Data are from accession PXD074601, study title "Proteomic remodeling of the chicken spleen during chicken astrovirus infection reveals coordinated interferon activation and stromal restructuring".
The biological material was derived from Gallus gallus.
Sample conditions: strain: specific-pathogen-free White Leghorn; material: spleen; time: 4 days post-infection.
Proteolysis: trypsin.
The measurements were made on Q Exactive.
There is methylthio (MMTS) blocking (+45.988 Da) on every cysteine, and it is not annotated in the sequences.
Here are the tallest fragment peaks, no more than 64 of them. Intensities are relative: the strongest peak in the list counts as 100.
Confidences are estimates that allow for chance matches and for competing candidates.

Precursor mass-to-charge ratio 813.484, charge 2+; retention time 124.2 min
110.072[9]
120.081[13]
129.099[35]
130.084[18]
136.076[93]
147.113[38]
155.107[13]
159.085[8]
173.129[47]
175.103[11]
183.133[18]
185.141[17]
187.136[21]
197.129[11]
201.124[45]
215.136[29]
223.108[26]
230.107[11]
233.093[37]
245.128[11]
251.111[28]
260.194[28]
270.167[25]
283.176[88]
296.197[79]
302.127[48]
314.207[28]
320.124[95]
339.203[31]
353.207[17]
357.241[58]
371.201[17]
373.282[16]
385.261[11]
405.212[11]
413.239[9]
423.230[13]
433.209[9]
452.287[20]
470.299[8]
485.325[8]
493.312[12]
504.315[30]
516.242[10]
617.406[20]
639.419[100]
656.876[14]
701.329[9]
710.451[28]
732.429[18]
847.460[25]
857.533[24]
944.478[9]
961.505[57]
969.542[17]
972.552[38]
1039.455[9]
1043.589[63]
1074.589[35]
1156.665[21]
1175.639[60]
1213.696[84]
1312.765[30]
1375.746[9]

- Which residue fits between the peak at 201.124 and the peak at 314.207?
  A gap of 113.083 fits leucine or isoleucine (L/I), residue mass 113.084.

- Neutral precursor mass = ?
  1624.953 Da, calculated as (m/z − 1.00728) × 2.

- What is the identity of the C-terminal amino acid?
  Lysine [K].

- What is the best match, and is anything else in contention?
  - LSIVGLADFAPGKPLK 99%

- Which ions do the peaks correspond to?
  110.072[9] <?>
120.081[13] <F immonium>
129.099[35] <?>
130.084[18] <?>
136.076[93] <?>
147.113[38] <y(1)>
155.107[13] <?>
159.085[8] <?>
173.129[47] <a(2)>
175.103[11] <?>
183.133[18] <?>
185.141[17] <?>
187.136[21] <?>
197.129[11] <?>
201.124[45] <b(2)>
215.136[29] <?>
223.108[26] <?>
230.107[11] <?>
233.093[37] <?>
245.128[11] <?>
251.111[28] <?>
260.194[28] <y(2)>
270.167[25] <?>
283.176[88] <int. PGK>
296.197[79] <b(3)-H2O>
302.127[48] <?>
314.207[28] <b(3)>
320.124[95] <?>
339.203[31] <?>
353.207[17] <?>
357.241[58] <?>
371.201[17] <?>
373.282[16] <?>
385.261[11] <?>
405.212[11] <?>
413.239[9] <?>
423.230[13] <?>
433.209[9] <?>
452.287[20] <b(5)-H2O>
470.299[8] <b(5)>
485.325[8] <?>
493.312[12] <int. PGKPL>
504.315[30] <?>
516.242[10] <?>
617.406[20] <?>
639.419[100] <y(6)>
656.876[14] <?>
701.329[9] <?>
710.451[28] <y(7)>
732.429[18] <?>
847.460[25] <?>
857.533[24] <y(8)>
944.478[9] <?>
961.505[57] <?>
969.542[17] <b(10)-H2O>
972.552[38] <y(9)>
1039.455[9] <?>
1043.589[63] <y(10)>
1074.589[35] <?>
1156.665[21] <y(11)>
1175.639[60] <?>
1213.696[84] <y(12)>
1312.765[30] <y(13)>
1375.746[9] <?>